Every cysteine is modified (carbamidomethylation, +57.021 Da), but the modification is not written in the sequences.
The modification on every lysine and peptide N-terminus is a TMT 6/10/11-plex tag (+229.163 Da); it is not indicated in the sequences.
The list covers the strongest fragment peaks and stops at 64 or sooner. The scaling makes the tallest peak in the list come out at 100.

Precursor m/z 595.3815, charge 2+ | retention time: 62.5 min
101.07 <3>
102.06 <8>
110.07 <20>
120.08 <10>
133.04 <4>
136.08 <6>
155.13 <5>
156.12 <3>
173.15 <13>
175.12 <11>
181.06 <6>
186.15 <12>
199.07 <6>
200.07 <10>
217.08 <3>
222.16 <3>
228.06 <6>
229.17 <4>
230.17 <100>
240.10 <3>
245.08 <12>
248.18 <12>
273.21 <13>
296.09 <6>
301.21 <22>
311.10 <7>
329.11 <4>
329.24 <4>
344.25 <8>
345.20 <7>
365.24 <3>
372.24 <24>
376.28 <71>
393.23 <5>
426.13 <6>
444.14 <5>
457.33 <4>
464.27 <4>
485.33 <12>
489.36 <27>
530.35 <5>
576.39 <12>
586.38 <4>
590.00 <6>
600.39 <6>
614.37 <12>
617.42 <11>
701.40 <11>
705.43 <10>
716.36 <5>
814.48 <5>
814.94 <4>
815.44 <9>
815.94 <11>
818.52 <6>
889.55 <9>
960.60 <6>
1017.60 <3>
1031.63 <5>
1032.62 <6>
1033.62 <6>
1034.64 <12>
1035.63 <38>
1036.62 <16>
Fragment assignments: 376.28: y1 +K; 489.36: y2 +I; 576.39: y3 +S; 705.43: y4 +E; 818.52: y5 +I; 889.55: y6 +A; 301.21: b1 +A; 372.24: b2 +A; 485.33: b3 +I; 614.37: b4 +E; 701.40: b5 +S; 814.48: b6 +I; 273.21: a1; 344.25: a2; 457.33: a3; 102.06: imm E; 230.17: cleaved tag
Top candidate: AAIESIK (very high, 99%)
PTMs: only the fixed ones
Formula: C48[13C]8H98N10[15N]2O15
Precursor mass error: +0.1 ppm
Intensity explained: 50%
Observed mass: 1188.748 Da
Order not fixed by the main ion series: none

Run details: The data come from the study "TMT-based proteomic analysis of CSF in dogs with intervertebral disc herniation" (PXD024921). Species of origin: Canis lupus familiaris. Conditions of this sample: material: cerebrospinal fluid; multiplexed groups: intervertebral disc herniation and healthy control, with pooled internal standard. Protease for the digest: trypsin. Instrument = Q Exactive Plus.